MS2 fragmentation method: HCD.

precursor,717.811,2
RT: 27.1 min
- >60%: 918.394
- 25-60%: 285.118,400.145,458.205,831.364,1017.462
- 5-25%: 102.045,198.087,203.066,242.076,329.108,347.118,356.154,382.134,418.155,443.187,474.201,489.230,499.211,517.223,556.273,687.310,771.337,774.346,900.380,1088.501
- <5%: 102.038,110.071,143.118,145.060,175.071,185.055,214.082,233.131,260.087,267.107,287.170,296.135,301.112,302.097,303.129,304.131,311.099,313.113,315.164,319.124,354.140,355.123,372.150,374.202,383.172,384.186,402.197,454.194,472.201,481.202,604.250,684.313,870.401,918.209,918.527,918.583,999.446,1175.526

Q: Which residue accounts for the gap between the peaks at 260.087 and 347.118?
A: The spacing comes out at 87.031. That corresponds to serine (S), residue mass 87.032.

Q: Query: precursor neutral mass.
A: 1433.607 Da, where the mass equals 2 times (m/z − 1.00728).

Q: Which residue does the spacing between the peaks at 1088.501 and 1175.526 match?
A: For a gap of 87.025, the match is serine (S), with residue mass 87.032.

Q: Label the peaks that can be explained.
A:
ion	m/z
y(2)	285.118
y(3)	356.154
y(4)	443.187
y(5)	556.273
y(6)	687.310
y(7)	774.346
y(8)	831.364
y(9)	918.394
y(10)	1017.462
y(11)	1088.501
y(12)	1175.526
b(2)	203.066
b(3)	260.087
b(4)	347.118
b(5)	418.155
b(6)	517.223
b(7)	604.250
y(2)-H2O	267.107
y(9)-H2O	900.380
y(10)-H2O	999.446
b(2)-H2O	185.055
b(3)-H2O	242.076
b(4)-H2O	329.108
b(5)-H2O	400.145
b(6)-H2O	499.211
a(2)	175.071
a(4)	319.124
a(6)	489.230
int(SG)	145.060
int(SAH)	296.135
int(SGSA)	303.129
int(GSAV)	315.164
immonium H	110.071

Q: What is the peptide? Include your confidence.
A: DSGSAVSGSMLSAHE
Probability: 0.99
Also possible: nothing close

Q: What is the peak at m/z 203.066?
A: It is b(2) at m/z 203.066: the first 2 residues (DS), charge 1+.

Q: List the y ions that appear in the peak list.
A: y2, y3, y4, y5, y6, y7, y8, y9, y10, y11 and y12.